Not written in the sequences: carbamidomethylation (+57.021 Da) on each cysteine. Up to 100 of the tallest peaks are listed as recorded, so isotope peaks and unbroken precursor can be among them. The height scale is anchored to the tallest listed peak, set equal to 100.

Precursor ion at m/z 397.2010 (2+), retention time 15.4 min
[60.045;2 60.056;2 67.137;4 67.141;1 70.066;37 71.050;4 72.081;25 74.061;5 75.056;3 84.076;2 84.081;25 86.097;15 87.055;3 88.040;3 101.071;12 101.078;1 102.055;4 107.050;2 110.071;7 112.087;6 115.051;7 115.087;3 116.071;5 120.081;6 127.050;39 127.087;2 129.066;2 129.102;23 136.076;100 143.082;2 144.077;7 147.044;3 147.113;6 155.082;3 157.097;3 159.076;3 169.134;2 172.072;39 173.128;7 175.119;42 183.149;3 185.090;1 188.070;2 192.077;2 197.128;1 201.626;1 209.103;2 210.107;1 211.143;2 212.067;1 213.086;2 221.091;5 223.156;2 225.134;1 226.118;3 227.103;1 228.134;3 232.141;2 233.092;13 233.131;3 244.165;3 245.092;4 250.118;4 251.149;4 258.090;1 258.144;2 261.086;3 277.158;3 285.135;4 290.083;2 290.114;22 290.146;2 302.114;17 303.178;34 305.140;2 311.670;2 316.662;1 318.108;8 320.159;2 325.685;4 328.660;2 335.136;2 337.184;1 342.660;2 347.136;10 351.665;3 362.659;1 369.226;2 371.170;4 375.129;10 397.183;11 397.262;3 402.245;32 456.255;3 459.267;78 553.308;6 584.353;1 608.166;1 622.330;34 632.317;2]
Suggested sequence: GNYGVQR
Estimated confidence: probable, 95%
Not ruled out: none close
Elemental formula: C33H52N12O11
Calculated monoisotopic mass: 792.3879 Da
Share of listed intensity explained: 55%
Protein match: Insulin-like growth factor-binding protein 7 (IGFBP7, A0A8I3P1V2)
Protein positions: 199-205
Protein's organism: Canis lupus
Order not shown by the fragments: G1-N2
Peak annotations: 72.08: Imm-V, 87.06: Imm-N, 101.07: Imm-Q, 112.09: Imm-R-NH3, 129.10: internal GV-CO, 136.08: Imm-Y, 144.08: a2, 157.10: internal GV, 172.07: b2, 175.12: y1, 221.09: internal YG, 228.13: internal VQ, 303.18: y2, 311.67: y5++, 318.11: b3-NH3, 320.16: internal YGV, 335.14: b3, 375.13: b4-NH3, 402.25: y3, 459.27: y4, 622.33: y5

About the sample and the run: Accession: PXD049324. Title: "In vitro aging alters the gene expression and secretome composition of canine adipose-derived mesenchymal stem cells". The sample derives from Canis lupus familiaris. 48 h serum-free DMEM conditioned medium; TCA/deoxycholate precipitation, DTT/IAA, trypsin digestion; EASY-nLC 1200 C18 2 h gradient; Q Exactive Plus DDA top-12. Conditions of this sample: strain: adipose-derived mesenchymal stem cells; material: secretome (conditioned culture medium); health: healthy donor; medium: serum-free DMEM low glucose, 48 h; extract: TCA/deoxycholate protein precipitation, trypsin digest. Proteolysis was carried out with trypsin. Note that the instrument was Q Exactive Plus.